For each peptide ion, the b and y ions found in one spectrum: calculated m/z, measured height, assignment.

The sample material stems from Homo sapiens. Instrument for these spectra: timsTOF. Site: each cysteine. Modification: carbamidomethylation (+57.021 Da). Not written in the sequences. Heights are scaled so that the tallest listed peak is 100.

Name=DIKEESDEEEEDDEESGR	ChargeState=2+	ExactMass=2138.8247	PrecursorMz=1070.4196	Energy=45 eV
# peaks
1323.482|86.5 [y11]
1194.439|87.8 [y10]
817.357|32.4 [b7]
807.312|81.1 [y7]
692.285|63.5 [y6]
615.298|100.0 [b5]
577.258|51.4 [y5]
END

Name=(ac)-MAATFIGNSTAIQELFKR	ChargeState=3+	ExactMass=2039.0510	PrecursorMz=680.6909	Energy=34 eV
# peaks
1105.636|37.5 [y9]
1004.589|9.0 [y8]
933.552|25.7 [y7]
862.970|100.0 [y15 2+]
820.468|50.0 [y6]
812.446|63.2 [y14 2+]
738.912|45.8 [y13 2+]
692.409|27.1 [y5]
682.370|22.9 [y12 2+]
653.859|71.5 [y11 2+]
563.366|60.4 [y4]
553.322|64.6 [y9 2+]
467.279|43.8 [y7 2+]
450.282|69.4 [y3]
END

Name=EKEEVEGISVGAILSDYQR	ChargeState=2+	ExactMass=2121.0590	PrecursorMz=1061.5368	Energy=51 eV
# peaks
1378.733|39.7 [y13]
1208.627|52.1 [y11]
1157.568|30.1 [b11]
1022.527|69.9 [y9]
1001.479|67.1 [b9]
965.505|76.7 [y8]
894.468|24.7 [y7]
781.384|87.7 [y6]
668.300|60.3 [y5]
615.298|63.0 [b5]
581.268|100.0 [y4]
516.230|87.7 [b4]
466.241|94.5 [y3]
303.178|94.5 [y2]
END

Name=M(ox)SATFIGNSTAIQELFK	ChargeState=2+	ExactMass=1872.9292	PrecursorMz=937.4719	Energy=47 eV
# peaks
1568.832|16.4 [y14]
1467.784|15.9 [y13]
1320.716|44.1 [y12]
1210.577|10.5 [b12]
1207.632|100.0 [y11]
1150.610|26.3 [y10]
1097.493|24.2 [b11]
1036.567|14.2 [y9]
1026.456|10.8 [b10]
949.535|14.5 [y8]
925.408|5.4 [b9]
848.488|36.8 [y7]
838.376|26.9 [b8]
777.451|53.8 [y6]
724.333|31.7 [b7]
667.312|59.4 [b6]
664.366|69.3 [y5]
554.228|26.9 [b5]
536.308|46.8 [y4]
407.265|20.7 [y3]
407.159|61.8 [b4]
306.112|65.6 [b3]
294.181|32.0 [y2]
235.075|36.8 [b2]
END